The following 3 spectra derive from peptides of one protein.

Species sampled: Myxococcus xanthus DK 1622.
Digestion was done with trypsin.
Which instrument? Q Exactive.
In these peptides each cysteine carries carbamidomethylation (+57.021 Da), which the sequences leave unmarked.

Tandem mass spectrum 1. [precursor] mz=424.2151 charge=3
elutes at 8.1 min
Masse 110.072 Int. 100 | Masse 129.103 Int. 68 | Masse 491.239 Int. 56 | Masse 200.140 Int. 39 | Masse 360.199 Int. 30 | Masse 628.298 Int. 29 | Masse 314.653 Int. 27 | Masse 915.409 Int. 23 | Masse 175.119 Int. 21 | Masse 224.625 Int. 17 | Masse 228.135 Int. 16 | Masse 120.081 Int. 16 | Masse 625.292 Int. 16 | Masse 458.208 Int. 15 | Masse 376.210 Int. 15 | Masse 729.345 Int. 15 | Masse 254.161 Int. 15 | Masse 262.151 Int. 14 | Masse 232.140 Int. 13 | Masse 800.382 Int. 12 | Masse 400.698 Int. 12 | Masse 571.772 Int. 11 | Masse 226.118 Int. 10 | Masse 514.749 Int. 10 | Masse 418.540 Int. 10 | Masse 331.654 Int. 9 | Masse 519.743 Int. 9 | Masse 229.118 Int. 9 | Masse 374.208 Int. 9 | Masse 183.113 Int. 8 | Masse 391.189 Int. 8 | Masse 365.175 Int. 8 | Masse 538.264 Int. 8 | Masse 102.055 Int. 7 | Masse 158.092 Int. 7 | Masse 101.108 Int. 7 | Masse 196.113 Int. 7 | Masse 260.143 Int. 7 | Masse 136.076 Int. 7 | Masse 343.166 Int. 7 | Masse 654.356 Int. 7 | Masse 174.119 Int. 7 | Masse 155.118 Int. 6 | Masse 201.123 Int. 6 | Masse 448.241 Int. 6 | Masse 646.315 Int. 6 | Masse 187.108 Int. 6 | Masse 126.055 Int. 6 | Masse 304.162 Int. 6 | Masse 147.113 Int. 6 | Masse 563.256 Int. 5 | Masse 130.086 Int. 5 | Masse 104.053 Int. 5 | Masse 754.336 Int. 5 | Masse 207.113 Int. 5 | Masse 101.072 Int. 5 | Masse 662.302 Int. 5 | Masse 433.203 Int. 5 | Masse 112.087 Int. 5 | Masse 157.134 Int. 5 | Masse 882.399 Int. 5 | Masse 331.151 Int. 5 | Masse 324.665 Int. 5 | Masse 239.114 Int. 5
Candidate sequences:
* KNLDATHMQGR - secure
Interpreted peaks: [(175.119, "y1"), (232.140, "y2"), (360.199, "y3"), (491.239, "y4"), (628.298, "y5"), (314.653, "y5++"), (729.345, "y6"), (365.175, "y6++"), (800.382, "y7"), (400.698, "y7++"), (915.409, "y8"), (458.208, "y8++"), (514.749, "y9++"), (571.772, "y10++"), (158.092, "y1-NH3"), (563.256, "y10-NH3++"), (226.118, "b2-NH3"), (101.108, "a1"), (418.540, "precursor-NH3+++"), (200.140, "NL-CO internal"), (201.123, "LD-CO internal"), (228.135, "NL internal"), (229.118, "LD internal"), (239.114, "TH internal"), (101.072, "Q immonium"), (104.053, "M immonium"), (110.072, "H immonium"), (112.087, "R-NH3 immonium")]

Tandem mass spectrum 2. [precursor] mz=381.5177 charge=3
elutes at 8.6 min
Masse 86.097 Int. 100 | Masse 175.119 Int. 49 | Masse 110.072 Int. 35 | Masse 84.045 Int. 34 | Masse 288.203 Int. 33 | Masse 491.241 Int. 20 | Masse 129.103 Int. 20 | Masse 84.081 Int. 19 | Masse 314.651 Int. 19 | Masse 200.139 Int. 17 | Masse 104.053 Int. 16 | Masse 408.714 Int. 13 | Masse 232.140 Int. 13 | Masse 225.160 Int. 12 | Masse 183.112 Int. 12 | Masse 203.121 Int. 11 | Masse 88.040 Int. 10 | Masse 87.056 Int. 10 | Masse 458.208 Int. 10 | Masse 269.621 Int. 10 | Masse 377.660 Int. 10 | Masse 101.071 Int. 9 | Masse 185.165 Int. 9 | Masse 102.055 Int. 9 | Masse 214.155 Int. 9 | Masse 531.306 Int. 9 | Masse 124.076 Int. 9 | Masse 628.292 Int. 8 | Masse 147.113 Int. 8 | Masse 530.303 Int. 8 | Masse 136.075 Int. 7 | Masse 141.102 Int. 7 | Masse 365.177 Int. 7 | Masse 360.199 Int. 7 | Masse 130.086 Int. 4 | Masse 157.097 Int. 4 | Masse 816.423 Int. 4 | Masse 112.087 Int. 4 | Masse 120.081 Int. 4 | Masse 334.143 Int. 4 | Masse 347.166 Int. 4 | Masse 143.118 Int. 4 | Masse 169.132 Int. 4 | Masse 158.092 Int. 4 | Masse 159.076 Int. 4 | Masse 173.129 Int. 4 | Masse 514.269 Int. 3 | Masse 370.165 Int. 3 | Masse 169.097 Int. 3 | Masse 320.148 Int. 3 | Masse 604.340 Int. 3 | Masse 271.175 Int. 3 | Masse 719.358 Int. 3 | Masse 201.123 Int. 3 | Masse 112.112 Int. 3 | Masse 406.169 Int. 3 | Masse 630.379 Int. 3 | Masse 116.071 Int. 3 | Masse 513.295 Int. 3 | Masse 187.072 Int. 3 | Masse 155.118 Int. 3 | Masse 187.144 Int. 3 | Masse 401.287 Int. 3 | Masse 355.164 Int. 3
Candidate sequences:
* NLDATHMQGR - secure
Interpreted peaks: [(175.119, "y1"), (232.140, "y2"), (360.199, "y3"), (491.241, "y4"), (628.292, "y5"), (314.651, "y5++"), (365.177, "y6++"), (458.208, "y8++"), (158.092, "y1-NH3"), (87.056, "a1"), (200.139, "a2"), (159.076, "DA-CO internal"), (187.072, "DA internal"), (84.045, "Q-NH3 immonium"), (86.097, "L/I immonium"), (88.040, "D immonium"), (101.071, "Q immonium"), (104.053, "M immonium"), (110.072, "H immonium"), (112.087, "R-NH3 immonium")]

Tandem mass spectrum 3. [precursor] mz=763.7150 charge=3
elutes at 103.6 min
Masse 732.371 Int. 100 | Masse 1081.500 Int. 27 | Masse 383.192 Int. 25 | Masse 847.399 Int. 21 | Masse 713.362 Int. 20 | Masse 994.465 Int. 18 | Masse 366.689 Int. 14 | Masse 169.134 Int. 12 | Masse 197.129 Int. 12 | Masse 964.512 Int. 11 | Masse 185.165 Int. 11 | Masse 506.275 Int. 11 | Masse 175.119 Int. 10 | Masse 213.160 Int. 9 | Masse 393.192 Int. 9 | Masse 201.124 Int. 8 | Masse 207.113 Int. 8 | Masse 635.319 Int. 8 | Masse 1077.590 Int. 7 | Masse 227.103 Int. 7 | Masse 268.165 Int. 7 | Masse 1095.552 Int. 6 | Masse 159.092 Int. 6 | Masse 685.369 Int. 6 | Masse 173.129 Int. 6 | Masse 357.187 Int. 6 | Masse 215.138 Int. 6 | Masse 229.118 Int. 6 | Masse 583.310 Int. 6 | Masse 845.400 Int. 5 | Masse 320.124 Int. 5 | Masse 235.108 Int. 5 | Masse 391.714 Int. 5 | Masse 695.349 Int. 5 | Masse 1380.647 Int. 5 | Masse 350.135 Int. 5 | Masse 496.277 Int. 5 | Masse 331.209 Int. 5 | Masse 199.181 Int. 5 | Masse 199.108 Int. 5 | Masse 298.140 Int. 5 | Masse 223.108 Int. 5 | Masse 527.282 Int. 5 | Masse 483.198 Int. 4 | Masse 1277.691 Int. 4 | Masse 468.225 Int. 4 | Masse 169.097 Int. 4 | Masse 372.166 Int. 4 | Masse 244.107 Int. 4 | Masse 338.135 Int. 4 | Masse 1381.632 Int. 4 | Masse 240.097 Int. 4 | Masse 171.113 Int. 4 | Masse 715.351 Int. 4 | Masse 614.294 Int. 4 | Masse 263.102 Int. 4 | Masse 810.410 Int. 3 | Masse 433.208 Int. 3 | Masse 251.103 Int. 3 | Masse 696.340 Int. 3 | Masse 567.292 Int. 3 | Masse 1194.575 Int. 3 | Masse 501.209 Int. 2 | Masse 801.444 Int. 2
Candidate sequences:
* LVEQGWPVADLSFDPELSMR - secure
Interpreted peaks: [(175.119, "y1"), (393.192, "y3"), (506.275, "y4"), (635.319, "y5"), (732.371, "y6"), (366.689, "y6++"), (847.399, "y7"), (994.465, "y8"), (1081.500, "y9"), (1194.575, "y10"), (1380.647, "y12"), (213.160, "b2"), (527.282, "b5"), (713.362, "b6"), (810.410, "b7"), (1095.552, "b10"), (715.351, "y6-NH3"), (695.349, "b6-H2O"), (696.340, "b6-NH3"), (185.165, "a2"), (685.369, "a6"), (169.134, "PV-CO internal"), (171.113, "VA internal"), (173.129, "LS-CO internal"), (197.129, "PV internal"), (199.108, "PE-CO internal"), (201.124, "LS internal"), (207.113, "SF-CO internal"), (227.103, "PE internal"), (229.118, "VE internal"), (235.108, "SF internal"), (244.107, "GW internal"), (263.102, "FD internal"), (268.165, "PVA internal"), (350.135, "SFD internal"), (372.166, "QGW internal"), (383.192, "PVAD internal"), (496.277, "PVADL internal"), (501.209, "EQGW internal"), (583.310, "PVADLS internal"), (159.092, "W immonium")]

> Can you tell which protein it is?
HAD superfamily (Subfamily IG) hydrolase, 5'-nucleotidase (MXAN_7091, Q1CWL9).

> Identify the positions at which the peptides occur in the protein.
LVEQGWPVADLSFDPELSMR (56-75), KNLDATHMQGR (168-178), NLDATHMQGR (169-178).

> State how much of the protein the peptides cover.
covered=31; length=502 residues; coverage=6%